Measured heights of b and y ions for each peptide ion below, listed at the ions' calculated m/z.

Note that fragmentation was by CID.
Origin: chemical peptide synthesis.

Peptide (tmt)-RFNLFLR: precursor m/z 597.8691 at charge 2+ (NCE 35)
mz=175.1190, intensity=149, ann=y1 | mz=288.2030, intensity=54, ann=y2 | mz=331.7029, intensity=13, ann=y5^2 | mz=380.7370, intensity=27, ann=b4^2 | mz=386.2713, intensity=230, ann=b1 | mz=435.2714, intensity=54, ann=y3 |
mz=454.2712, intensity=351, ann=b5^2 | mz=510.8132, intensity=688, ann=b6^2 | mz=533.3397, intensity=81, ann=b2 | mz=548.3555, intensity=122, ann=y4 | mz=647.3827, intensity=67, ann=b3 | mz=662.3984, intensity=67, ann=y5 |
mz=760.4667, intensity=67, ann=b4 | mz=809.4669, intensity=580, ann=y6 | mz=907.5352, intensity=230, ann=b5 | mz=1020.6192, intensity=999, ann=b6

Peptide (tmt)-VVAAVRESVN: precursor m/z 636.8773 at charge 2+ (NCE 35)
mz=232.1292, intensity=10, ann=y2 | mz=302.6561, intensity=20, ann=y5^2 | mz=329.2386, intensity=330, ann=b1 | mz=413.2790, intensity=170, ann=b6^2 | mz=428.3070, intensity=190, ann=b2 | mz=448.2038, intensity=20, ann=y4 |
mz=472.7616, intensity=30, ann=y9^2 | mz=477.8003, intensity=120, ann=b7^2 | mz=499.3441, intensity=130, ann=b3 | mz=521.3163, intensity=330, ann=b8^2 | mz=570.3813, intensity=999, ann=b4 | mz=604.3049, intensity=270, ann=y5 |
mz=669.4497, intensity=190, ann=b5 | mz=703.3734, intensity=40, ann=y6 | mz=774.4105, intensity=80, ann=y7 | mz=825.5508, intensity=10, ann=b6 | mz=845.4476, intensity=160, ann=y8 | mz=944.5160, intensity=370, ann=y9 |
mz=954.5934, intensity=20, ann=b7 | mz=1041.6254, intensity=20, ann=b8 | mz=1140.6938, intensity=20, ann=b9

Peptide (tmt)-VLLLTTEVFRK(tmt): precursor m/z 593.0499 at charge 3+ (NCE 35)
mz=188.6415, intensity=22, ann=y1^2 | mz=266.6920, intensity=11, ann=y2^2 | mz=329.2386, intensity=191, ann=b1 | mz=340.2263, intensity=22, ann=y3^2 | mz=376.2757, intensity=303, ann=y1 | mz=389.7605, intensity=662, ann=y4^2 |
mz=442.3227, intensity=146, ann=b2 | mz=454.2818, intensity=22, ann=y5^2 | mz=504.8056, intensity=67, ann=y6^2 | mz=532.3768, intensity=22, ann=y2 | mz=555.4067, intensity=326, ann=b3 | mz=611.8715, intensity=146, ann=y8^2 |
mz=668.4908, intensity=494, ann=b4 | mz=679.4453, intensity=22, ann=y3 | mz=701.4370, intensity=112, ann=b10^2 | mz=724.9556, intensity=999, ann=y10^2 | mz=769.5385, intensity=101, ann=b5 | mz=778.5137, intensity=22, ann=y4 |
mz=870.5862, intensity=22, ann=b6 | mz=907.5563, intensity=22, ann=y5 | mz=999.6288, intensity=168, ann=b7 | mz=1008.6039, intensity=22, ann=y6 | mz=1098.6971, intensity=34, ann=b8 | mz=1109.6516, intensity=34, ann=y7 |
mz=1222.7357, intensity=11, ann=y8 | mz=1245.7656, intensity=11, ann=b9

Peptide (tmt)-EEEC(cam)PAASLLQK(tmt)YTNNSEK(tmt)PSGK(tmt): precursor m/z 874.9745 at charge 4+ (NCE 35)
mz=359.2128, intensity=73, ann=b1 | mz=376.2757, intensity=171, ann=y1 | mz=433.2972, intensity=73, ann=y2 | mz=488.2554, intensity=536, ann=b2 | mz=520.3292, intensity=73, ann=y3 | mz=595.8609, intensity=171, ann=y7^2 |
mz=617.2980, intensity=877, ann=b3 | mz=652.8824, intensity=171, ann=y8^2 | mz=680.7280, intensity=122, ann=y12^3 | mz=709.9038, intensity=122, ann=y9^2 | mz=723.4141, intensity=146, ann=y13^3 | mz=760.4277, intensity=292, ann=y10^2 |
mz=777.3286, intensity=390, ann=b4 | mz=798.8035, intensity=97, ann=y15^3 | mz=827.8142, intensity=268, ann=y16^3 | mz=841.9594, intensity=244, ann=y11^2 | mz=851.4932, intensity=146, ann=y17^3 | mz=907.5232, intensity=146, ann=y19^3 |
mz=907.9897, intensity=512, ann=b12^2 | mz=945.4185, intensity=122, ann=b6 | mz=960.8387, intensity=999, ann=b19^3 | mz=974.6399, intensity=73, ann=y5 | mz=989.5214, intensity=219, ann=b13^2 | mz=993.1896, intensity=24, ann=b20^3 |
mz=1003.8809, intensity=195, ann=y21^3 | mz=1016.4556, intensity=122, ann=b7 | mz=1020.5883, intensity=268, ann=y12^2 | mz=1022.2003, intensity=49, ann=b21^3 | mz=1040.0453, intensity=122, ann=b14^2 | mz=1041.2075, intensity=122, ann=b22^3 |
mz=1046.8951, intensity=195, ann=y22^3 | mz=1084.6176, intensity=292, ann=y13^2 | mz=1097.0668, intensity=122, ann=b15^2 | mz=1103.4877, intensity=146, ann=b8 | mz=1141.1595, intensity=146, ann=y14^2 | mz=1154.0883, intensity=73, ann=b16^2 |
mz=1190.7145, intensity=49, ann=y7 | mz=1197.7017, intensity=146, ann=y15^2 | mz=1216.5718, intensity=97, ann=b9 | mz=1241.2177, intensity=73, ann=y16^2 | mz=1262.1255, intensity=195, ann=b18^2 | mz=1276.7362, intensity=73, ann=y17^2 |
mz=1329.6558, intensity=73, ann=b10 | mz=1360.7811, intensity=73, ann=y19^2 | mz=1418.8004, intensity=49, ann=y9 | mz=1440.7965, intensity=24, ann=y20^2 | mz=1457.7144, intensity=73, ann=b11 | mz=1682.9114, intensity=24, ann=y11

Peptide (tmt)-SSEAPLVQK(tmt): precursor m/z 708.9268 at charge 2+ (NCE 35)
mz=317.2022, intensity=90, ann=b1 | mz=358.7470, intensity=30, ann=y4^2 | mz=376.2757, intensity=579, ann=y1 | mz=404.2343, intensity=110, ann=b2 | mz=442.7920, intensity=20, ann=y6^2 | mz=504.3343, intensity=400, ann=y2 |
mz=507.3133, intensity=40, ann=y7^2 | mz=533.2769, intensity=709, ann=b3 | mz=550.8293, intensity=50, ann=y8^2 | mz=603.4027, intensity=270, ann=y3 | mz=604.3140, intensity=879, ann=b4 | mz=701.3668, intensity=170, ann=b5 |
mz=716.4868, intensity=80, ann=y4 | mz=813.5396, intensity=999, ann=y5 | mz=814.4508, intensity=609, ann=b6 | mz=884.5767, intensity=539, ann=y6 | mz=913.5192, intensity=380, ann=b7 | mz=1013.6193, intensity=120, ann=y7 |
mz=1041.5778, intensity=260, ann=b8 | mz=1100.6512, intensity=150, ann=y8

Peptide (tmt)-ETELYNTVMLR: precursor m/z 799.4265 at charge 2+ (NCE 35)
mz=288.2030, intensity=40, ann=y2 | mz=359.2128, intensity=490, ann=b1 | mz=419.2435, intensity=100, ann=y3 | mz=460.2605, intensity=240, ann=b2 | mz=505.2786, intensity=20, ann=y8^2 | mz=518.3119, intensity=180, ann=y4 |
mz=569.7999, intensity=20, ann=y9^2 | mz=589.3031, intensity=999, ann=b3 | mz=619.3596, intensity=150, ann=y5 | mz=620.3237, intensity=50, ann=y10^2 | mz=702.3871, intensity=929, ann=b4 | mz=733.4025, intensity=360, ann=y6 |
mz=865.4504, intensity=719, ann=b5 | mz=896.4658, intensity=649, ann=y7 | mz=979.4934, intensity=390, ann=b6 | mz=1009.5499, intensity=919, ann=y8 | mz=1080.5410, intensity=410, ann=b7 | mz=1138.5925, intensity=360, ann=y9 |
mz=1179.6095, intensity=360, ann=b8 | mz=1239.6401, intensity=909, ann=y10 | mz=1310.6500, intensity=390, ann=b9 | mz=1423.7340, intensity=330, ann=b10

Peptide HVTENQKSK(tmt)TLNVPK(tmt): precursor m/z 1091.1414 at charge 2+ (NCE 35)
mz=338.1823, intensity=10, ann=b3 | mz=376.2757, intensity=400, ann=y1 | mz=462.7303, intensity=20, ann=b8^2 | mz=467.2249, intensity=40, ann=b4 | mz=473.3285, intensity=80, ann=y2 | mz=572.3969, intensity=250, ann=y3 |
mz=581.2678, intensity=569, ann=b5 | mz=629.4184, intensity=20, ann=y7^2 | mz=641.3593, intensity=40, ann=b9^2 | mz=672.9344, intensity=30, ann=y8^2 | mz=686.4398, intensity=200, ann=y4 | mz=691.8831, intensity=20, ann=b10^2 |
mz=709.3264, intensity=50, ann=b6 | mz=736.9819, intensity=799, ann=y9^2 | mz=748.4252, intensity=140, ann=b11^2 | mz=799.5239, intensity=50, ann=y5 | mz=801.0112, intensity=999, ann=y10^2 | mz=805.4466, intensity=60, ann=b12^2 |
mz=837.4213, intensity=10, ann=b7 | mz=854.9808, intensity=70, ann=b13^2 | mz=858.0327, intensity=949, ann=y11^2 | mz=900.5716, intensity=90, ann=y6 | mz=903.5072, intensity=569, ann=b14^2 | mz=922.5539, intensity=30, ann=y12^2 |
mz=924.4534, intensity=70, ann=b8 | mz=973.0778, intensity=80, ann=y13^2 | mz=1022.6119, intensity=30, ann=y14^2 | mz=1257.8295, intensity=50, ann=y7 | mz=1281.7113, intensity=20, ann=b9 | mz=1382.7589, intensity=10, ann=b10 |
mz=1472.9564, intensity=569, ann=y9 | mz=1601.0150, intensity=669, ann=y10 | mz=1609.8860, intensity=320, ann=b12 | mz=1708.9543, intensity=20, ann=b13 | mz=1715.0580, intensity=110, ann=y11 | mz=1806.0071, intensity=350, ann=b14

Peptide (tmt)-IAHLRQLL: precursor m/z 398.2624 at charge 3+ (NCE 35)
mz=132.1019, intensity=80, ann=y1 | mz=245.1860, intensity=20, ann=y2 | mz=276.1788, intensity=390, ann=b3^2 | mz=321.7185, intensity=10, ann=y5^2 | mz=332.7208, intensity=50, ann=b4^2 | mz=343.2543, intensity=40, ann=b1 |
mz=390.2480, intensity=70, ann=y6^2 | mz=410.7714, intensity=130, ann=b5^2 | mz=414.2914, intensity=400, ann=b2 | mz=425.7665, intensity=10, ann=y7^2 | mz=474.8007, intensity=559, ann=b6^2 | mz=529.3456, intensity=230, ann=y4 |
mz=531.3427, intensity=999, ann=b7^2 | mz=551.3503, intensity=140, ann=b3 | mz=642.4297, intensity=360, ann=y5

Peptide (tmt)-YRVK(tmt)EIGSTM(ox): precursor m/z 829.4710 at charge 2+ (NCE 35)
mz=267.1009, intensity=20, ann=y2 | mz=393.2336, intensity=40, ann=b1 | mz=505.7731, intensity=10, ann=y7^2 | mz=524.2385, intensity=70, ann=y5 | mz=549.3347, intensity=90, ann=b2 | mz=567.8554, intensity=839, ann=b5^2 |
mz=624.3975, intensity=310, ann=b6^2 | mz=633.3579, intensity=30, ann=y9^2 | mz=648.4031, intensity=60, ann=b3 | mz=653.2811, intensity=260, ann=y6 | mz=696.4242, intensity=270, ann=b8^2 | mz=746.9481, intensity=999, ann=b9^2 |
mz=1005.6609, intensity=80, ann=b4 | mz=1010.5389, intensity=40, ann=y7 | mz=1109.6074, intensity=60, ann=y8 | mz=1134.7035, intensity=170, ann=b5 | mz=1247.7876, intensity=110, ann=b6 | mz=1265.7085, intensity=20, ann=y9 |
mz=1304.8091, intensity=30, ann=b7 | mz=1391.8411, intensity=60, ann=b8 | mz=1492.8888, intensity=20, ann=b9

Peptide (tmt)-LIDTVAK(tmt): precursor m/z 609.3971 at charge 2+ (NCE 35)
mz=343.2543, intensity=320, ann=b1 | mz=376.2757, intensity=220, ann=y1 | mz=447.3128, intensity=270, ann=y2 | mz=456.3383, intensity=210, ann=b2 | mz=546.3813, intensity=130, ann=y3 | mz=571.3653, intensity=999, ann=b3 |
mz=647.4290, intensity=929, ann=y4 | mz=672.4130, intensity=140, ann=b4 | mz=762.4559, intensity=420, ann=y5 | mz=771.4814, intensity=150, ann=b5 | mz=842.5185, intensity=140, ann=b6 | mz=875.5400, intensity=400, ann=y6

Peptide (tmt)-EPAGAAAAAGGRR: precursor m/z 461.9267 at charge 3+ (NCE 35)
mz=175.1190, intensity=100, ann=y1 | mz=258.6537, intensity=30, ann=y5^2 | mz=294.1722, intensity=40, ann=y6^2 | mz=329.6908, intensity=50, ann=y7^2 | mz=331.2201, intensity=40, ann=y2 | mz=359.2128, intensity=80, ann=b1 |
mz=365.2094, intensity=40, ann=y8^2 | mz=388.2415, intensity=50, ann=y3 | mz=400.7279, intensity=50, ann=y9^2 | mz=429.2386, intensity=150, ann=y10^2 | mz=445.2630, intensity=999, ann=y4 | mz=513.2836, intensity=180, ann=y12^2 |
mz=516.3001, intensity=90, ann=y5 | mz=527.3027, intensity=40, ann=b3 | mz=584.3242, intensity=70, ann=b4 | mz=587.3372, intensity=50, ann=y6 | mz=605.3305, intensity=130, ann=b12^2 | mz=655.3613, intensity=140, ann=b5 |
mz=658.3743, intensity=20, ann=y7 | mz=726.3984, intensity=90, ann=b6 | mz=797.4355, intensity=40, ann=b7 | mz=868.4726, intensity=10, ann=b8

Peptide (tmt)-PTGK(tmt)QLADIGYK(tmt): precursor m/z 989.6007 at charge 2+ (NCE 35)
mz=376.2757, intensity=460, ann=y1 | mz=485.2921, intensity=30, ann=b3 | mz=504.8000, intensity=20, ann=y7^2 | mz=539.3391, intensity=80, ann=y2 | mz=542.3500, intensity=20, ann=b6^2 | mz=596.3605, intensity=180, ann=y3 |
mz=635.3820, intensity=260, ann=b8^2 | mz=691.9240, intensity=50, ann=b9^2 | mz=709.4446, intensity=919, ann=y4 | mz=720.4348, intensity=30, ann=b10^2 | mz=747.4583, intensity=50, ann=y9^2 | mz=775.9689, intensity=70, ann=y10^2 |
mz=801.9664, intensity=100, ann=b11^2 | mz=824.4716, intensity=180, ann=y5 | mz=826.4928, intensity=40, ann=y11^2 | mz=842.5500, intensity=170, ann=b4 | mz=895.5087, intensity=160, ann=y6 | mz=970.6086, intensity=120, ann=b5 |
mz=1008.5927, intensity=60, ann=y7 | mz=1083.6926, intensity=110, ann=b6 | mz=1136.6512, intensity=130, ann=y8 | mz=1154.7297, intensity=140, ann=b7 | mz=1269.7567, intensity=999, ann=b8 | mz=1382.8408, intensity=120, ann=b9 |
mz=1439.8622, intensity=70, ann=b10 | mz=1550.9307, intensity=40, ann=y10 | mz=1602.9255, intensity=130, ann=b11 | mz=1651.9783, intensity=20, ann=y11

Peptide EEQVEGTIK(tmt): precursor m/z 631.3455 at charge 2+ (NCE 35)
mz=259.0925, intensity=30, ann=b2 | mz=324.2181, intensity=10, ann=y4^2 | mz=376.2757, intensity=999, ann=y1 | mz=387.1510, intensity=70, ann=b3 | mz=438.2736, intensity=30, ann=y6^2 | mz=486.2195, intensity=190, ann=b4 |
mz=489.3598, intensity=330, ann=y2 | mz=502.3029, intensity=180, ann=y7^2 | mz=566.8242, intensity=90, ann=y8^2 | mz=590.4075, intensity=140, ann=y3 | mz=615.2620, intensity=320, ann=b5 | mz=647.4290, intensity=519, ann=y4 |
mz=672.2835, intensity=110, ann=b6 | mz=773.3312, intensity=150, ann=b7 | mz=776.4716, intensity=430, ann=y5 | mz=875.5400, intensity=140, ann=y6 | mz=886.4153, intensity=290, ann=b8 | mz=1003.5985, intensity=40, ann=y7 |
mz=1132.6411, intensity=50, ann=y8

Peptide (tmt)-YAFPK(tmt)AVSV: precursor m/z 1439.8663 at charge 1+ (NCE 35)
mz=464.2707, intensity=50, ann=b2 | mz=611.3391, intensity=200, ann=b3 | mz=708.3918, intensity=10, ann=b4 | mz=732.4817, intensity=30, ann=y5 | mz=829.5345, intensity=919, ann=y6 | mz=976.6029, intensity=250, ann=y7 |
mz=1047.6400, intensity=320, ann=y8 | mz=1065.6498, intensity=390, ann=b5 | mz=1136.6869, intensity=689, ann=b6 | mz=1235.7552, intensity=999, ann=b7 | mz=1322.7872, intensity=340, ann=b8